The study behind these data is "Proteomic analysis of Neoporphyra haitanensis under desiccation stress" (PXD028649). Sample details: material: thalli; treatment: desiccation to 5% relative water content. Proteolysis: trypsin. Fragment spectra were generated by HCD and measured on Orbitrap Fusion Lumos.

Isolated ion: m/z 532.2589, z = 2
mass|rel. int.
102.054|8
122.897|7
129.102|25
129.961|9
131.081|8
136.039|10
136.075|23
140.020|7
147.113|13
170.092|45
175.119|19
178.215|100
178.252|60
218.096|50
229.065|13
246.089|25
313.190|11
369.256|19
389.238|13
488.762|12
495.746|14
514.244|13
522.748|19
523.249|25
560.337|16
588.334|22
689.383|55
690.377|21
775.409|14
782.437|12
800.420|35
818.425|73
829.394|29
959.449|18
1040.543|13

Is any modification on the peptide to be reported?
None to report.

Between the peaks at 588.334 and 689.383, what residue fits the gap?
Gap: 101.049 | Match: threonine (T) | Residue mass: 101.048

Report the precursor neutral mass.
With 1.00728 as the proton mass, (m/z − 1.00728) × 2 = 1062.503 Da.

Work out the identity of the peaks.
147.113 is y(1), 389.238 is y(3), 588.334 is y(6), 689.383 is y(7), 818.425 is y(8), 246.089 is b(2), 129.102 is y(1)-H2O, 800.420 is y(8)-H2O, 229.065 is b(2)-NH3, 218.096 is a(2), 523.249 is p-H2O++, 102.054 is imm E

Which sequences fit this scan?
NMETGAALEK (99%)

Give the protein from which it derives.
Uncharacterized protein (I4F81_004901, A0ACC3BWR1, Pyropia yezoensis), residues 104 to 113.

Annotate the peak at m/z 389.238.
m/z: 389.238 | Ion: y(3) | Description: the last 3 residues (LEK), charge 1+

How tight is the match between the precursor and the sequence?
Theoretical m/z 532.2581; mass error +1.6 ppm.

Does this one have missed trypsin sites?
No.